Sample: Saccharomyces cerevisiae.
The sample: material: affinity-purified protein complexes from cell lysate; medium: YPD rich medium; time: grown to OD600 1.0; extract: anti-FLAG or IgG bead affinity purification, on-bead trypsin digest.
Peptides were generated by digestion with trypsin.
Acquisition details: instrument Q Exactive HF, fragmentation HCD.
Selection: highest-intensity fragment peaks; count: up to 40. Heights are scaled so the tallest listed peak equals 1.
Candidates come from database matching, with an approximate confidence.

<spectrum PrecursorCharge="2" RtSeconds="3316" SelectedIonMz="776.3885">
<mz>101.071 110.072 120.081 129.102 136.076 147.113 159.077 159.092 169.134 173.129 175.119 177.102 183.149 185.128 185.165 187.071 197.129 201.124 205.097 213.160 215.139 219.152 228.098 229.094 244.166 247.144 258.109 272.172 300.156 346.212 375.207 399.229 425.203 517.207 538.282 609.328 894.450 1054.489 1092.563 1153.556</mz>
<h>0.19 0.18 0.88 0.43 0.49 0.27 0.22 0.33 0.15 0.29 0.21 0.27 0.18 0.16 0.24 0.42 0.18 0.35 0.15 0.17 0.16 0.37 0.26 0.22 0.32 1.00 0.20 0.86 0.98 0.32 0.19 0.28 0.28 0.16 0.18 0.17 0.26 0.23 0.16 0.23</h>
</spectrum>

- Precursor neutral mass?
  1550.762 Da [(m/z − 1.00728) × 2].

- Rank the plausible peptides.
  DAIVVC[Carbamidomethyl]GDIAIYDK (confidence 99%)

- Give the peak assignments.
  147.113 = y1 | 425.203 = y3 | 538.282 = y4 | 609.328 = y5 | 894.450 = y8 | 1054.489 = y9 | 1153.556 = y10 | 187.071 = b2 | 300.156 = b3 | 399.229 = b4 | 129.102 = y1-H2O | 159.077 = a2 | 136.076 = imm(Y)

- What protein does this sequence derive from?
  Hydroxymethylglutaryl-CoA synthase (ERG13, P54839), residues 182 to 195.

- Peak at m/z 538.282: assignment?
  The peak at m/z 538.282 is assigned to y4, which represents the last 4 residues (IYDK), charge 1+.

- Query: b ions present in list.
  b2, b3 and b4.

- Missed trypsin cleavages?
  The peptide contains none.